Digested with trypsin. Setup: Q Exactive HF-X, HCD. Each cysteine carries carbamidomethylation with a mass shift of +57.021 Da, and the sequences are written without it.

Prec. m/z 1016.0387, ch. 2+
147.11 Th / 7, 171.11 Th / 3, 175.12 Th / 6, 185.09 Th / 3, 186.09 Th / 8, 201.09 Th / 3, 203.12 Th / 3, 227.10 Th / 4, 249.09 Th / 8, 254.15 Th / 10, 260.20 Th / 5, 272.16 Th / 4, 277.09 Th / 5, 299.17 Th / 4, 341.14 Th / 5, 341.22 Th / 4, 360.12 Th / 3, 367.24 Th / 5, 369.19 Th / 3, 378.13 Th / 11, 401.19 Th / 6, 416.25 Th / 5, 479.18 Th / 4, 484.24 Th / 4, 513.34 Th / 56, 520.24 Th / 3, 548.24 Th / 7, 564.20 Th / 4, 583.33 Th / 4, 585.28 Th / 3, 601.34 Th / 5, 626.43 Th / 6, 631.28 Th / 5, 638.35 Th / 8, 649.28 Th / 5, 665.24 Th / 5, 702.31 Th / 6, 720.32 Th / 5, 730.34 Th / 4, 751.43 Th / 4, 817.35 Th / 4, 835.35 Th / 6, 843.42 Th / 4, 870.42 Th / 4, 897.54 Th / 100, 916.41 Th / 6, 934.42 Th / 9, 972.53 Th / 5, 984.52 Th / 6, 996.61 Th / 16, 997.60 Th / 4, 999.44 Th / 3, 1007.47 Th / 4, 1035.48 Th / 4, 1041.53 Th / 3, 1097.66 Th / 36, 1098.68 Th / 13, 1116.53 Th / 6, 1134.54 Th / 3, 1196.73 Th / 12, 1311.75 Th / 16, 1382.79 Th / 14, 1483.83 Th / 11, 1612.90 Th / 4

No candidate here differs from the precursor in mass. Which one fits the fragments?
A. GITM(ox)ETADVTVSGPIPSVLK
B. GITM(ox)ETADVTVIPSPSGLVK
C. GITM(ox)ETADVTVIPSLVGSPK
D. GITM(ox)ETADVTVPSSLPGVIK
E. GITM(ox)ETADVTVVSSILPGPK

Choice D, GITM(ox)ETADVTVPSSLPGVIK. Count of matched b and y ions: 19 for A, 18 for B, 18 for C, 21 for D and 18 for E.

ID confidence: 0.99
Ion assignments:
147.11 → y1
171.11 → b2
185.09 → int PS
249.09 → int TM(ox)
254.15 → b3-H2O
260.20 → y2
272.16 → b3
277.09 → int M(ox)E
360.12 → int TM(ox)E-H2O
378.13 → int TM(ox)E
401.19 → b4-H2O
479.18 → int TM(ox)ET
484.24 → b5-CH4SO
513.34 → y5
520.24 → a5
548.24 → b5
626.43 → y6
631.28 → b6-H2O
649.28 → b6
702.31 → b7-H2O
720.32 → b7
817.35 → b8-H2O
835.35 → b8
870.42 → b9-CH4SO
897.54 → y9
916.41 → b9-H2O
934.42 → b9
996.61 → y10
1007.47 → a10
1035.48 → b10
1097.66 → y11
1116.53 → b11-H2O
1134.54 → b11
1196.73 → y12
1311.75 → y13
1382.79 → y14
1483.83 → y15
1612.90 → y16